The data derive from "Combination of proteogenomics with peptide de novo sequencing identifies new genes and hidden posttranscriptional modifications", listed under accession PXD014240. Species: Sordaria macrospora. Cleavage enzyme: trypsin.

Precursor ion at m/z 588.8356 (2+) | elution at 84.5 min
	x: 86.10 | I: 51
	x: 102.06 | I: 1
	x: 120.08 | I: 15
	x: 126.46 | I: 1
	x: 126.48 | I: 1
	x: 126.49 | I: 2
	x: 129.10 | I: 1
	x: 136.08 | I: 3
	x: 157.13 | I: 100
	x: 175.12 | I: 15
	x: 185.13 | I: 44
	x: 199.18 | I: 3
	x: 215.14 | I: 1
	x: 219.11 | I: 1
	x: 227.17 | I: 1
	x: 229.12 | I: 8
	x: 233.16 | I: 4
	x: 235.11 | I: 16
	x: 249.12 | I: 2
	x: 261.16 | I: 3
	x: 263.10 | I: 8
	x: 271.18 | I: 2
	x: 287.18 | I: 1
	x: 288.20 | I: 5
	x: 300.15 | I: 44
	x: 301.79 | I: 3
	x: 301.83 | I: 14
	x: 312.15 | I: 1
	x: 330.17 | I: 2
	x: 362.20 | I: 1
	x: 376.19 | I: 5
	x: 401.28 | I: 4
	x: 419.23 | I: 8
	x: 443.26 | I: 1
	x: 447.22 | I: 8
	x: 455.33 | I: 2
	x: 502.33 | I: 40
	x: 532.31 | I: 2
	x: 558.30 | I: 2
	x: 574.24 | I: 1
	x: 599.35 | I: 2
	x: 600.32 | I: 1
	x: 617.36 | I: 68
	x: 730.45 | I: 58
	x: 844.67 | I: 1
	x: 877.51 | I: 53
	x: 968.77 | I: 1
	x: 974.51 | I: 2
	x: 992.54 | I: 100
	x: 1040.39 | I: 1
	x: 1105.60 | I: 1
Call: ALDFIDTLIR - 99%
Modifications: none
Formula: C54H89N13O16
Calculated mass: 1175.6550 Da
Specificity: one end was not made by the enzyme
Stretches of unproven order: A1-L2
Marked peaks: immonium L/I = 86.10; immonium F = 120.08; a2 = 157.13; y1 = 175.12; b2 = 185.13; int(LI-CO) = 199.18; int(TL) = 215.14; int(LI) = 227.17; int(LD) = 229.12; int(FI-CO) = 233.16; int(DF-CO) = 235.11; int(FI) = 261.16; int(DF) = 263.10; y2-NH3 = 271.18; y2 = 288.20; b3 = 300.15; int(LDF) = 376.19; y3 = 401.28; a4 = 419.23; b4 = 447.22; y4 = 502.33; y5-H2O = 599.35; y5 = 617.36; y6 = 730.45; y7 = 877.51; y8 = 992.54